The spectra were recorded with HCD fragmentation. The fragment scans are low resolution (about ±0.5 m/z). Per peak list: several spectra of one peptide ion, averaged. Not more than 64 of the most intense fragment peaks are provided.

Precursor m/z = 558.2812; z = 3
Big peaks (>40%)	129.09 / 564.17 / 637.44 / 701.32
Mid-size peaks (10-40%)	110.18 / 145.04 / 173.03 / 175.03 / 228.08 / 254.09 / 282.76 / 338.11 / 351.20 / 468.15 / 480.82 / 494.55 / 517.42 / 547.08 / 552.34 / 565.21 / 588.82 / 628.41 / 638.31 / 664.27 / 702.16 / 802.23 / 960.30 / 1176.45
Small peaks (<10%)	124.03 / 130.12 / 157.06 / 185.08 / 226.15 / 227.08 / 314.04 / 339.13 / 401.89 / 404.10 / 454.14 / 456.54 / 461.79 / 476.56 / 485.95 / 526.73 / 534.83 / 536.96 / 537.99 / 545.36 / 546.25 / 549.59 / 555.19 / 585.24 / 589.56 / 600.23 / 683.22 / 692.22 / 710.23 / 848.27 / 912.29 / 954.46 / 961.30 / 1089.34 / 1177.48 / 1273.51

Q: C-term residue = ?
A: R, arginine.

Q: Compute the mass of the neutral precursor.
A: Taking the proton mass 1.00728 off the m/z and then multiplying by 3 gives 1671.822 Da.

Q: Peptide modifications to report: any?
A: Nope.

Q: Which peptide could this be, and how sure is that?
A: ATVKPSEGTTHPEYR
Confidence: high

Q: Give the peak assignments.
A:
- 145.04: a(2)
- 157.06: y(1)-H2O
- 173.03: b(2)
- 175.03: y(1)
- 254.09: b(3)-H2O
- 282.76: y(4)++
- 338.11: y(2)
- 351.20: y(5)++
- 401.89: y(6)++
- 468.15: y(12)+++
- 480.82: y(8)++
- 534.83: y(14)+++
- 545.36: y(9)++
- 546.25: b(11)-H2O++ or y(4)-H2O
- 552.34: p-H2O+++
- 555.19: b(11)++
- 564.17: y(4)
- 565.21: y(4) isotope
- 588.82: y(10)++
- 628.41: y(11)-H2O++
- 637.44: y(11)++
- 683.22: y(5)-H2O
- 692.22: y(12)-H2O++
- 701.32: y(5) or y(12)++
- 802.23: y(6)
- 954.46: b(10)-H2O
- 960.30: y(8)
- 961.30: y(8) isotope
- 1089.34: y(9)
- 1176.45: y(10)
- 1177.48: y(10) isotope
- 1273.51: y(11)

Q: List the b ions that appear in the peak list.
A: b2 and b11.

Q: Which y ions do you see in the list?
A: y1, y2, y4, y5, y6, y8, y9, y10, y11, y12 and y14.

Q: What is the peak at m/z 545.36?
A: Ion: y(9)++. m/z: 545.36. Corresponds to the last 9 residues (EGTTHPEYR), charge 2+.